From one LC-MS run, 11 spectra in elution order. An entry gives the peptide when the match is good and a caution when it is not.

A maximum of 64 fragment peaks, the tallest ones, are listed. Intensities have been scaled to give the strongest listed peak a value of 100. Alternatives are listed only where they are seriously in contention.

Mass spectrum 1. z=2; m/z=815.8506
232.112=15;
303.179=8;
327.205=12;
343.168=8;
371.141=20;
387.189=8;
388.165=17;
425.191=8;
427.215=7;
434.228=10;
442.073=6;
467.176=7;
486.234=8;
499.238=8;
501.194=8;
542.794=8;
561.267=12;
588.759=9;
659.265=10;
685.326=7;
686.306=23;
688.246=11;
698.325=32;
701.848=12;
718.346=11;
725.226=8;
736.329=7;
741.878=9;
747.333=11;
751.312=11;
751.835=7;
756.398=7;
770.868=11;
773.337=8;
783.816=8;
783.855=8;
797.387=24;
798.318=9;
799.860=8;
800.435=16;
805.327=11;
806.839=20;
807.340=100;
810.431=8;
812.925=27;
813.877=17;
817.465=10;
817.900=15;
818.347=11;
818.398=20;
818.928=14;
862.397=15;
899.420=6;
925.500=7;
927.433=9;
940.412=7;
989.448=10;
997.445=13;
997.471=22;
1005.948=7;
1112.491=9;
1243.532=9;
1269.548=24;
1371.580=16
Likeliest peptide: QMQMDAEVHEEQR
Match probability: 99%
Also possible: none
Molecular formula: C64H103N21O25S2 | Bond coverage: 9 of 12 | Neutral mass: 1629.687 Da
Labelled peaks: y2 303.179 | y4 561.267 | y5 698.325 | y6 797.387 | y8 997.471 | y8++ 499.238 | y9 1112.491 | y10 1243.532 | y11 1371.580 | y11++ 686.306 | y12++ 751.835 | b3 388.165 | b3-NH3 371.141 | b4-H2O 501.194 | b6-NH3 688.246 | a2 232.112 | prec-H2O++ 806.839 | prec-NH3++ 807.340

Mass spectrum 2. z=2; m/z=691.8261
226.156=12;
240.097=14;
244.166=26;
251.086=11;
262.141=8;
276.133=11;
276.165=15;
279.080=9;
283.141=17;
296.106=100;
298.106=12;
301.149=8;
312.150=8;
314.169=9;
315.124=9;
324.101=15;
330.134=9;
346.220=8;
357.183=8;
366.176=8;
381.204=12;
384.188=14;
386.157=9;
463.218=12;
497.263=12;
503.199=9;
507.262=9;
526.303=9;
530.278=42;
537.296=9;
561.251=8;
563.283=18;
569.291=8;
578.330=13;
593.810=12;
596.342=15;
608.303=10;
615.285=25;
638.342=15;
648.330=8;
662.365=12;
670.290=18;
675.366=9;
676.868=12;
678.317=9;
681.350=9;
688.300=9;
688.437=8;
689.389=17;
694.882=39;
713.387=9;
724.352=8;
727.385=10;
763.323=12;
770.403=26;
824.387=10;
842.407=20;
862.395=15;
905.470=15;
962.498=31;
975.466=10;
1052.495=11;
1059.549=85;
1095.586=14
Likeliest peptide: C[Carbamidomethyl]YPGGATIVMDAK
Match probability: 90%
Also possible: none
Molecular formula: C59H95N15O19S2 | Bond coverage: 4 of 12 | Neutral mass: 1381.638 Da
Labelled peaks: y5 563.283 | y9 905.470 | y10 962.498 | y11 1059.549 | y11++ 530.278 | b2 324.101 | a2 296.106 | internal-PGGA 283.141 | internal-PGGAT 384.188

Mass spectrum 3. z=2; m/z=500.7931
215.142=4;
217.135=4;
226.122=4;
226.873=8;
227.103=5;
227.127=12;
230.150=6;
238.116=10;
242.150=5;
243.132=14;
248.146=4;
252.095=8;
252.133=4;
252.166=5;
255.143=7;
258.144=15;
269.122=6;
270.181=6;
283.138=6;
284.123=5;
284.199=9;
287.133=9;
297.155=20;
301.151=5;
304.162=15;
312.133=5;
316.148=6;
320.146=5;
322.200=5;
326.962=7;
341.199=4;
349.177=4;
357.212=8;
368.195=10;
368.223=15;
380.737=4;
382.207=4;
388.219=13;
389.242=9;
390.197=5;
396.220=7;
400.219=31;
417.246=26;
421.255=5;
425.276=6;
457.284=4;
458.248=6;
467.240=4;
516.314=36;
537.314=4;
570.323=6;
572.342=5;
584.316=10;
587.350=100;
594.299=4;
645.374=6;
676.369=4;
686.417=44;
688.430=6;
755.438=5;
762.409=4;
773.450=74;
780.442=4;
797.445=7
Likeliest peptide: GGLSVAVLER
Match probability: 99%
Also possible: none
Molecular formula: C43H77N13O14 | Bond coverage: 6 of 9 | Neutral mass: 999.572 Da
Labelled peaks: y2 304.162 | y3 417.246 | y4 516.314 | y5 587.350 | y6 686.417 | y7 773.450 | y2-NH3 287.133 | y3-NH3 400.219 | y5-NH3 570.323 | y7-H2O 755.438 | b4-H2O 297.155 | b5-H2O 396.220 | internal-LE 243.132 | internal-GLS 258.144 | internal-VAV 270.181 | internal-AVL 284.199 | internal-GLSV 357.212

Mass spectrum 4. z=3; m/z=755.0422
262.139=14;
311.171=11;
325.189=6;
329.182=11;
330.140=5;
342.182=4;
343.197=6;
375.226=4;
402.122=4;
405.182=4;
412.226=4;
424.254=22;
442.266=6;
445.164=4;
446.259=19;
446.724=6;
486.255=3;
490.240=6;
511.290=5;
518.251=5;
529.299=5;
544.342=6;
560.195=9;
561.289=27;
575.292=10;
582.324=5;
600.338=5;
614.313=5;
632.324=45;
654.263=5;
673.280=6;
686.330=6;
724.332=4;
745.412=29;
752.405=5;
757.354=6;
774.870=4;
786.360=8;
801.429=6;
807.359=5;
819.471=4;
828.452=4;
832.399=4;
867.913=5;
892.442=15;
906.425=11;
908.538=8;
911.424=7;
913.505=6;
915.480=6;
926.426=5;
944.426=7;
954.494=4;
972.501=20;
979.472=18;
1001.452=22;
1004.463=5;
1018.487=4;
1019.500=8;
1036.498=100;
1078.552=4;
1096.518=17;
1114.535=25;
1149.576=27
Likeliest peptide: AVASISAGNDDLIGSM[Oxidation]IADAIDK
Match probability: 99%
Also possible: none
Molecular formula: C94H159N25O37S | Bond coverage: 15 of 22 | Neutral mass: 2262.105 Da
Labelled peaks: y2 262.139 | y3 375.226 | y4 446.259 | y5 561.289 | y6 632.324 | y7 745.412 | y8 892.442 | y8++ 446.724 | y9 979.472 | y9++ 490.240 | y10 1036.498 | y11 1149.576 | y11++ 575.292 | y16++ 832.399 | y17++ 867.913 | y18++ 911.424 | b4 329.182 | b5 442.266 | b6 529.299 | b7 600.338 | b11 1001.452 | b12 1114.535 | y6-H2O 614.313 | y9-CH4SO 915.480 | y10-CH4SO 972.501 | y10-H2O 1018.487 | b4-H2O 311.171 | b5-H2O 424.254 | b6-H2O 511.290 | b7-H2O 582.324 | b12-H2O 1096.518 | internal-SAGN 330.140 | internal-GNDD 402.122 | internal-IGSM[Oxidation] 405.182

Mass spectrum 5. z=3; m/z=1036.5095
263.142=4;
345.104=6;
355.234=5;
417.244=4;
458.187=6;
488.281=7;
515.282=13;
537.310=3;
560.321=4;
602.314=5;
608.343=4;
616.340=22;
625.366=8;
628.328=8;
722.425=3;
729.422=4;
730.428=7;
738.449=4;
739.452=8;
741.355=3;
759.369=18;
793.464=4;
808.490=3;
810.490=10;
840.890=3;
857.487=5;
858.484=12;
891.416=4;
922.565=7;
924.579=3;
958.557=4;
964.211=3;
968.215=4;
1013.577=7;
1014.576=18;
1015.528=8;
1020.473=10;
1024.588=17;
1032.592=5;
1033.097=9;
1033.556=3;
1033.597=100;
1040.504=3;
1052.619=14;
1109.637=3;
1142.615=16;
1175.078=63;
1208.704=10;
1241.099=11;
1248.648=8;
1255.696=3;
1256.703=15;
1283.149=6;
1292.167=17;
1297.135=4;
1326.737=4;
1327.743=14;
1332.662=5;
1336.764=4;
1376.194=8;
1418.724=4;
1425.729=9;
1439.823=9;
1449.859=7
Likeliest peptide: EGAVSALMPVLPYVPVAPDAGDRFDYDSR
Match probability: 90%
Also possible: none
Molecular formula: C139H211N35O44S | Bond coverage: 8 of 28 | Neutral mass: 3106.507 Da
Labelled peaks: y15++ 840.890 | y18++ 1020.473 | y21++ 1175.078 | y23++ 1297.135 | y24++ 1332.662 | y25++ 1376.194 | y26++ 1425.729 | b7 628.328 | b8 759.369 | b8-H2O 741.355

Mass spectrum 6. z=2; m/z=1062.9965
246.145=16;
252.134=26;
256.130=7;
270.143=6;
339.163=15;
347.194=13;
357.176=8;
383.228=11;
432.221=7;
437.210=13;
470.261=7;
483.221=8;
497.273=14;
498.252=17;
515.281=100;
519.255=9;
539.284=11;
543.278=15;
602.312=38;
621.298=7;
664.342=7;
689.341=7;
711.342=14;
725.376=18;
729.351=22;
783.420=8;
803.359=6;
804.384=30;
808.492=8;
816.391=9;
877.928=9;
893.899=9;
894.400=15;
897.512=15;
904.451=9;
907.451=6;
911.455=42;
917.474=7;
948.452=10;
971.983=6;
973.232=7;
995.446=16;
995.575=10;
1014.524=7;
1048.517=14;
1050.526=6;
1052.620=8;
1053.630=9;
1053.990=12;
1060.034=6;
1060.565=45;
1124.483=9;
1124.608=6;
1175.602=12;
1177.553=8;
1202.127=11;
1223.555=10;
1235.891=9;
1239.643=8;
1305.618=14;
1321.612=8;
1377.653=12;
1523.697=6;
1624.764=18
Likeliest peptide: NDGTITFAQEMLGDLSGEAR
Match probability: 90%
Also possible: none
Molecular formula: C88H141N25O34S | Bond coverage: 9 of 19 | Neutral mass: 2123.978 Da
Labelled peaks: y4 432.221 | y5 519.255 | y8 804.384 | y9 917.474 | y10 1048.517 | y11 1177.553 | y12 1305.618 | y14 1523.697 | y15 1624.764 | b9 948.452 | b12 1321.612 | y7-H2O 729.351 | y17-NH3++ 911.455 | b5-H2O 483.221 | b8-NH3 803.359 | prec-H2O++ 1053.990

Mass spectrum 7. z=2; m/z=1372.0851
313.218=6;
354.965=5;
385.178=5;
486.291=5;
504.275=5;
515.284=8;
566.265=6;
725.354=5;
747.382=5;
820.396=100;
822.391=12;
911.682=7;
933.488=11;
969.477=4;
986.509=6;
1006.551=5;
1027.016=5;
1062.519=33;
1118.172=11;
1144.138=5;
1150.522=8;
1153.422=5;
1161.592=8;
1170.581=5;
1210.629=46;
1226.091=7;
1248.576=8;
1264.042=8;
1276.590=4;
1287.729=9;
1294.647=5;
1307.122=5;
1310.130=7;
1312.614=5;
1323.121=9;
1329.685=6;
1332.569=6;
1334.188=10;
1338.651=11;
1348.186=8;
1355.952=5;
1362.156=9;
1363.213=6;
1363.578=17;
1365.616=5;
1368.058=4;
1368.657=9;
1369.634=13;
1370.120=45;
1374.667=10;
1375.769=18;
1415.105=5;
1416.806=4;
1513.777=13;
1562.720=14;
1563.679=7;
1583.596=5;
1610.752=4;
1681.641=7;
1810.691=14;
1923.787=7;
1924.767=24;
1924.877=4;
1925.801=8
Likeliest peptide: DVNDDYETEADEWVELPASFNER
Match probability: 60%
Also possible: none
Neutral mass: 2742.156 Da
Labelled peaks: y7 820.396 | y8 933.488 | y9 1062.519 | y10 1161.592 | y19++ 1150.522 | b14 1681.641 | b15 1810.691 | b16 1923.787 | y11-H2O 1329.685 | prec-NH3++ 1363.578

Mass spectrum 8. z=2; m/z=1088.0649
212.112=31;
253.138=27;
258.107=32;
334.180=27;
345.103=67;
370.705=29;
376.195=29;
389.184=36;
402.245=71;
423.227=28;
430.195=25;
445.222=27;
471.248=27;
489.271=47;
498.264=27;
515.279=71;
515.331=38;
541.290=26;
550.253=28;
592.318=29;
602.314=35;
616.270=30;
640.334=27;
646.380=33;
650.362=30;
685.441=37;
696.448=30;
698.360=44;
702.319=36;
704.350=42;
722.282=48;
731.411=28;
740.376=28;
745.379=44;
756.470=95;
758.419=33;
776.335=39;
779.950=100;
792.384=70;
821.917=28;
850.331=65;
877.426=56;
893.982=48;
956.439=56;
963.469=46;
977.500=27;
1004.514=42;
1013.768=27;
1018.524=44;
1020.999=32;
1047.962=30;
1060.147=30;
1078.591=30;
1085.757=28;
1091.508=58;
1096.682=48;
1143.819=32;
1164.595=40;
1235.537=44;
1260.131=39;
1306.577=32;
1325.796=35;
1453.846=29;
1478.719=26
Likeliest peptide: MFNDDVQGTAGVAIAGLLGAVR
Match probability: 90%
Also possible: none
Molecular formula: C94H155N27O30S | Bond coverage: 9 of 21 | Protein: NAD-dependent malic enzyme 1, mitochondrial (NAD-ME1, Q9SIU0) | Neutral mass: 2174.115 Da
Labelled peaks: y4 402.245 | y5 515.331 | y7 685.441 | y8 756.470 | y12 1096.682 | y15 1325.796 | y16 1453.846 | b6 722.282 | b7 850.331 | b12 1235.537 | b13 1306.577 | internal-NDD 345.103

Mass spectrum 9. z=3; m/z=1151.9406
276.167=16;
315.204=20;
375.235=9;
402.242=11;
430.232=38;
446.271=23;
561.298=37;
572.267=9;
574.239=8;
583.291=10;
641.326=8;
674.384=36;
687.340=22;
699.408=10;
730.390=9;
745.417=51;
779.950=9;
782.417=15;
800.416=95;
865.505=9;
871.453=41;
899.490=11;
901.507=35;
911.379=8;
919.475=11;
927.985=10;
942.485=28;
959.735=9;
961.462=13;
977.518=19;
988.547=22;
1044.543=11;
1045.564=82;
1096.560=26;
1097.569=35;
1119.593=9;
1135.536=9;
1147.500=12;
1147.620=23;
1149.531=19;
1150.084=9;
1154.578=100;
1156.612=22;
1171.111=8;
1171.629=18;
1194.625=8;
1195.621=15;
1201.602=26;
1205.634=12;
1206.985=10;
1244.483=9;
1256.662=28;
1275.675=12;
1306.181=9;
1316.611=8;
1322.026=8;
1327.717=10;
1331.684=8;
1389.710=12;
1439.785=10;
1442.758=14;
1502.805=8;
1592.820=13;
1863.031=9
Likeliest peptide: SAQESALIAATASDPLDVLVIGGGATGSGVALDAVTR
Match probability: 90%
Also possible: none
Molecular formula: C147H249N41O54 | Bond coverage: 16 of 36 | Protein: Glycerol-3-phosphate dehydrogenase SDP6, mitochondrial (SDP6, Q9SS48) | Neutral mass: 3452.800 Da
Labelled peaks: y2 276.167 | y3 375.235 | y4 446.271 | y5 561.298 | y6 674.384 | y7 745.417 | y9 901.507 | y10 988.547 | y11 1045.564 | y15 1331.684 | y27++ 1256.662 | y29++ 1327.717 | b6 574.239 | b7 687.340 | b8 800.416 | b9 871.453 | b10 942.485 | b13 1201.602 | b12-H2O 1096.560 | b12-H2O iso1 1097.569

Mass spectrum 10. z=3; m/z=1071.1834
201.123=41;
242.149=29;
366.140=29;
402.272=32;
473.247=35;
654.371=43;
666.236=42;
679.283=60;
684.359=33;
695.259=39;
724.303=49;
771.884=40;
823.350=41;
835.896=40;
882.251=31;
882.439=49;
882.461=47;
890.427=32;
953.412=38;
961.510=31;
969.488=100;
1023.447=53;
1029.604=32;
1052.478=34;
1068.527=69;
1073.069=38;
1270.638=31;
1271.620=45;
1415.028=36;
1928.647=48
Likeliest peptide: AETMAGYVEAVSNSFITGISDVSETYSAAIK
Match probability: 60%
Also possible: none
Neutral mass: 3210.528 Da
Labelled peaks: y4 402.272 | y8 882.461 | y9 969.488 | y12 1270.638 | b7 724.303 | b10 1023.447

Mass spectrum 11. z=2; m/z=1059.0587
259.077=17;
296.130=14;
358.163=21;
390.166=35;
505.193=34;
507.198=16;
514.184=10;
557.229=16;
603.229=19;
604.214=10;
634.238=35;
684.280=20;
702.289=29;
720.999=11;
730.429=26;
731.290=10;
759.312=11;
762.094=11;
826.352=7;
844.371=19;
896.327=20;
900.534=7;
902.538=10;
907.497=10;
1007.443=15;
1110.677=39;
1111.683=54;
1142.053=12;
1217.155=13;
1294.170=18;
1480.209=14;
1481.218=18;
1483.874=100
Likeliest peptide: [Acetyl]-SM[Oxidation]IDEPLYPIAVLIDELK
Match probability: 90%
Also possible: none
Molecular formula: C97H157N19O31S | Bond coverage: 8 of 17 | Neutral mass: 2116.103 Da
Labelled peaks: y6 730.429 | y8 900.534 | y10 1110.677 | y13 1483.874 | b3 390.166 | b4 505.193 | b5 634.238 | b6 731.290 | b7 844.371 | b8 1007.443 | b2-H2O 259.077 | b7-H2O 826.352 | internal-IDE 358.163

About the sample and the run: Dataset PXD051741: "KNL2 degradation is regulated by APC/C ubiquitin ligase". The sample was prepared from Arabidopsis thaliana. Sample conditions: extract: IgG bead affinity purification, in-gel tryptic digest. Enzyme used for proteolysis: trypsin. Instrument of acquisition: maXis.